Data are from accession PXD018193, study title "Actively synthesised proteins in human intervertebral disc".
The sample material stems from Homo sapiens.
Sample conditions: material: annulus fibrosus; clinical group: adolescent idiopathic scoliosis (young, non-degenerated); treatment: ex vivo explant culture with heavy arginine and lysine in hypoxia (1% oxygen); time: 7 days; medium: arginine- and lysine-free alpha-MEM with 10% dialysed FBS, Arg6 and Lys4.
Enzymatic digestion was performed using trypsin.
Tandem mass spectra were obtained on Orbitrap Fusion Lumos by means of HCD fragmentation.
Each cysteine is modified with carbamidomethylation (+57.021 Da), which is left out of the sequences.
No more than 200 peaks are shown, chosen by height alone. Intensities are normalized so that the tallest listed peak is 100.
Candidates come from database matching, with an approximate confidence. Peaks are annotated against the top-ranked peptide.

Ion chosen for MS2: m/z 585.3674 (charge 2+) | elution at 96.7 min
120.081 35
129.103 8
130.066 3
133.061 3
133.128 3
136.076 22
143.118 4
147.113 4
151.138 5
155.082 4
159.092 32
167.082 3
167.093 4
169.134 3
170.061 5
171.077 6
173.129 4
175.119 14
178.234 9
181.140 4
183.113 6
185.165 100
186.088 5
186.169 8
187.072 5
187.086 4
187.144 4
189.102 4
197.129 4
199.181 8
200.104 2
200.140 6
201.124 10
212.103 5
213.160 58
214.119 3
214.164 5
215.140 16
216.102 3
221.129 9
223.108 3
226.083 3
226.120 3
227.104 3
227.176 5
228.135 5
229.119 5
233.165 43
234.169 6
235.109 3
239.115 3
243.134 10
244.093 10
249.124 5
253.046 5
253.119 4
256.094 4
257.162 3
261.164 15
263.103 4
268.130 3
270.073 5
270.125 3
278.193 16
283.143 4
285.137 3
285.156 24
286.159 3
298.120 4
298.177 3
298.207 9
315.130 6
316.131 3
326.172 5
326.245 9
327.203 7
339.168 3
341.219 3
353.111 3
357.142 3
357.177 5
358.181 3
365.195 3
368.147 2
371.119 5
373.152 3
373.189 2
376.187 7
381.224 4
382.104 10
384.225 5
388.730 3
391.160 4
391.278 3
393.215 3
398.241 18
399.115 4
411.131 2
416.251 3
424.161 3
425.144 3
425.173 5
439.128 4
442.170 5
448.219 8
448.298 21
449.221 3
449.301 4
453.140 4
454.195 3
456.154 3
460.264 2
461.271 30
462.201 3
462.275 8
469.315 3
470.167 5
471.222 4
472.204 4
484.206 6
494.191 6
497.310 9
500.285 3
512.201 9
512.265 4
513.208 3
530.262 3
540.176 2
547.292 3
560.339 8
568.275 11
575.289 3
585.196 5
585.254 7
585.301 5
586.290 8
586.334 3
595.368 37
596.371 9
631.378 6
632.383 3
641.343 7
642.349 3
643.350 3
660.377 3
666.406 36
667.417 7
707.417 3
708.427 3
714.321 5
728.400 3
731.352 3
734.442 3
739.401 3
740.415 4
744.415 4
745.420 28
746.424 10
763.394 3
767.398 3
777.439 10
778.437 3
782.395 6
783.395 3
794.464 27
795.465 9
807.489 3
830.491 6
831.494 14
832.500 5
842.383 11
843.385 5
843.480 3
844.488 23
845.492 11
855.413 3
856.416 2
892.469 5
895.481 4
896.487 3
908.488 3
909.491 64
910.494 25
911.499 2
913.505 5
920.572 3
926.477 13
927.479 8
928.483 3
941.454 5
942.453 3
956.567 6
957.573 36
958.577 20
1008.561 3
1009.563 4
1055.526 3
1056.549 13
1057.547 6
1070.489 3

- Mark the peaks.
  151.14: y1, 298.21: y2, 461.27: y3, 560.34: y4, 631.38: y5, 745.42: y6, 844.49: y7, 957.57: y8, 213.16: b2, 326.25: b3, 133.13: y1-H2O, 728.40: y6-NH3, 185.17: a2, 285.16: int(VNA), 327.20: int(LVN), 384.23: int(VNAV), 398.24: int(LVNA), 448.22: int(NAVY), 120.08: F immonium, 136.08: Y immonium, 186.17: a2 13C, 214.16: b2 13C, 286.16: int(VNA) 13C, 449.22: int(NAVY) 13C, 462.28: y3 13C, 632.38: y5 13C, 746.42: y6 13C, 845.49: y7 13C, 958.58: y8 13C

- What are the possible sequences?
  LVLVNAVYFK[Label:2H(4)]
ID confidence: 99%

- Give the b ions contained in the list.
  b2 and b3.

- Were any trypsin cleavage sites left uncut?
  No.